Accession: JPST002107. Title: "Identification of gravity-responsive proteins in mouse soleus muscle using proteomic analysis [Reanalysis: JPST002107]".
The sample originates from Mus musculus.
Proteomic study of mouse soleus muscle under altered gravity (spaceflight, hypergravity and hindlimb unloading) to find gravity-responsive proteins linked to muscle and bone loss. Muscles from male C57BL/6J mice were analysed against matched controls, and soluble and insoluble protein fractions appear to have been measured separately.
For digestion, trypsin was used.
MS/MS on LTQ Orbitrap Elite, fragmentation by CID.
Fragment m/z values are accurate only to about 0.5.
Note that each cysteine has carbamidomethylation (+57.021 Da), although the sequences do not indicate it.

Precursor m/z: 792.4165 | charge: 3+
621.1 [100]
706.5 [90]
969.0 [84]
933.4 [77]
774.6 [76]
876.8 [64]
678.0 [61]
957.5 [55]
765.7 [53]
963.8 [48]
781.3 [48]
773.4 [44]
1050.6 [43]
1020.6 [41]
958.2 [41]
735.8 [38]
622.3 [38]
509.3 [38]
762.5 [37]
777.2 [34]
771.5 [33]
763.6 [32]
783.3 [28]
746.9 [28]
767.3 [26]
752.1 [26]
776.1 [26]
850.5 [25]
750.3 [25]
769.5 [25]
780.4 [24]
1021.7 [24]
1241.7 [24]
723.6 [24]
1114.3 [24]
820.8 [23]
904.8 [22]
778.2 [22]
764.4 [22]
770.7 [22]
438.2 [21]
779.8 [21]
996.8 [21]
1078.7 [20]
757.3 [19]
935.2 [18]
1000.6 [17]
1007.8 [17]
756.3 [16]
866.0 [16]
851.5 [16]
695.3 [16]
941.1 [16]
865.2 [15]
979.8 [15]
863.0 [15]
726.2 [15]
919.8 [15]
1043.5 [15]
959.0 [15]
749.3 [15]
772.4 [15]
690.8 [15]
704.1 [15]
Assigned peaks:
m/z 438.2: y4
m/z 509.3: y5
m/z 850.5: y8
m/z 963.8: y9
m/z 1020.6: y10
m/z 979.8: y18++
m/z 851.5: y8 13C
m/z 1021.7: y10 13C
Call: [+43.0058]-AM[+15.9949]GVDPQQKVELGIDLLAYGAK
Conf.: 0.45
Also possible: AM[+15.9949]GVDPQQK[+43.0058]VELGIDLLAYGAK (0.20); AMGVDP[+15.9949]QQK[+43.0058]VELGIDLLAYGAK (0.10)
Neutral mass: 2374.228 Da